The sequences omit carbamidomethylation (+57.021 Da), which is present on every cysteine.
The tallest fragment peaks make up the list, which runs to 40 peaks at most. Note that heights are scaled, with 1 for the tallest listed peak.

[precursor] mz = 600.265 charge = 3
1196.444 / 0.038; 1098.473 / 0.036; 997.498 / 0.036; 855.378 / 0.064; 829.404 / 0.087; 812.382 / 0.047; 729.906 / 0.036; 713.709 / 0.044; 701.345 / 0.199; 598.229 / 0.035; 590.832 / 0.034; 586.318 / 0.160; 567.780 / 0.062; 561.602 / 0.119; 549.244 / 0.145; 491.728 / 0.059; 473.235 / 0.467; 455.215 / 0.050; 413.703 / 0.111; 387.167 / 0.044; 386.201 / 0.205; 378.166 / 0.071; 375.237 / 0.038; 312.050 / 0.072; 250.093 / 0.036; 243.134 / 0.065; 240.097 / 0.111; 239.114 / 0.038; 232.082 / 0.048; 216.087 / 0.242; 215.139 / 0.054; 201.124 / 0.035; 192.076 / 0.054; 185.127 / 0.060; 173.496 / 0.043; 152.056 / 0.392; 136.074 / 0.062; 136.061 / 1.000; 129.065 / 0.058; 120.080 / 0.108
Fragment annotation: 185.127 [y1]; 386.201 [y4]; 473.235 [y5]; 586.318 [y6]; 701.345 [y7]; 829.404 [y8]; 812.382 [y8-NH3]; 997.498 [y10-H3PO4]; 567.780 [y11-H3PO4(2+)]; 239.114 [b2-H2O]; 240.097 [b2-NH3]; 387.167 [b3-NH3]; 549.244 [b4-H2O]; 1196.444 [b9-NH3]; 598.229 [b9-H2O(2+)]; 201.124 [int LS]; 120.080 [Imm-F]; 136.074 [Imm-Y]
Suggested sequence: QQFYHS(ph)VQDLSGGSR(+10) [very high, 98%]
Chemical formula: C67[13C]6H110N19[15N]4O28P; Theoretical neutral mass: 1797.7711 Da; Matched intensity: 42%; Bond coverage: 6 of 14; Organism: Homo sapiens; Observed mass: 1797.773 Da; Residues whose order the peaks leave open: Q1-V7, G12-S14

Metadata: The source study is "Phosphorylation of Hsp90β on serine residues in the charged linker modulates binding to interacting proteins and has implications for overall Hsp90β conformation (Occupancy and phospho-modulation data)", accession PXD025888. The sample analysed here came from Homo sapiens. Acquisition instrument: Orbitrap Fusion.